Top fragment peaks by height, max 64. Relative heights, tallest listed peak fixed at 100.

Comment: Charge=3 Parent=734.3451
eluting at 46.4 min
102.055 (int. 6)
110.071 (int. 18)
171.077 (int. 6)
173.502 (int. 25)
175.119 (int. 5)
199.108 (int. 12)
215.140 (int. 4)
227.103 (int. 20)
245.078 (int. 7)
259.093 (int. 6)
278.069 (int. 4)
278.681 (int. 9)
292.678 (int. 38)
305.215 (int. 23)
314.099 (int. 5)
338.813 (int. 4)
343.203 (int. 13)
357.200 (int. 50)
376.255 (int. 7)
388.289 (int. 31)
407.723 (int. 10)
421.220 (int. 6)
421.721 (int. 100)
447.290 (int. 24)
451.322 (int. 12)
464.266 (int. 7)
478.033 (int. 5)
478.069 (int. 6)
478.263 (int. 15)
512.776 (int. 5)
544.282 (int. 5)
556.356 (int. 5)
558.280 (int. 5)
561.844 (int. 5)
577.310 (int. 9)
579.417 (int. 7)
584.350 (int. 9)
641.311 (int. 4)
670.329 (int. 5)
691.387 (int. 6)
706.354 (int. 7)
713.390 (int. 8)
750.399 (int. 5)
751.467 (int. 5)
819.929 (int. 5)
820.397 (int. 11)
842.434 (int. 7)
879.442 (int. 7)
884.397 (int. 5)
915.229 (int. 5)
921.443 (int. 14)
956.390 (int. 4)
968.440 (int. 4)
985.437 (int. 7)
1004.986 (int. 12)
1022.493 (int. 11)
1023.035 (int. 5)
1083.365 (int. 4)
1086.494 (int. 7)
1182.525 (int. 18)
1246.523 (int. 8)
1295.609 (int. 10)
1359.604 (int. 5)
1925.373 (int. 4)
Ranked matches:
- [TMTpro]-AAHEEIC[Carbamidomethyl]TTNEGVM[Oxidation]YR | very strong, 99%
Chemical formula: C85[13C]7H146N24[15N]2O32S2; Monoisotopic mass: 2200.0213 Da; Precursor mass error: -3.6 ppm; Matched intensity: 62%; Backbone bonds with an ion: 11 of 15; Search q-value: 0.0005; From protein: Fibronectin (Fn1, P11276); Position in protein: 464-479; Peptide ends: one end was not made by the enzyme; Order taken from the database: N10-E11, G12-Y15
Annotation: 102.055 -> imm(E); 110.071 -> imm(H); 175.119 -> y1; 259.093 -> int(EE); 292.678 -> b3²⁺; 305.215 -> whole tag; 357.200 -> b4²⁺; 376.255 -> b1; 421.220 -> y3-CH4SO; 421.721 -> b5²⁺; 447.290 -> b2; 478.263 -> b6²⁺; 556.356 -> a3; 558.280 -> b7²⁺; 577.310 -> y5-CH4SO; 584.350 -> b3; 641.311 -> y5; 706.354 -> y6-CH4SO; 713.390 -> b4; 820.397 -> y7-CH4SO; 842.434 -> b5; 884.397 -> y7; 921.443 -> y8-CH4SO; 985.437 -> y8; 1022.493 -> y9-CH4SO; 1086.494 -> y9; 1182.525 -> y10-CH4SO; 1246.523 -> y10; 1295.609 -> y11-CH4SO; 1359.604 -> y11

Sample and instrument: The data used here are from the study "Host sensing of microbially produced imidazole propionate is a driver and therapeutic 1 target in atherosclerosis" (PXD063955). Organism(s): Mus musculus. Protein digestion was performed with trypsin. Fragmentation: HCD; instrument: Orbitrap Fusion.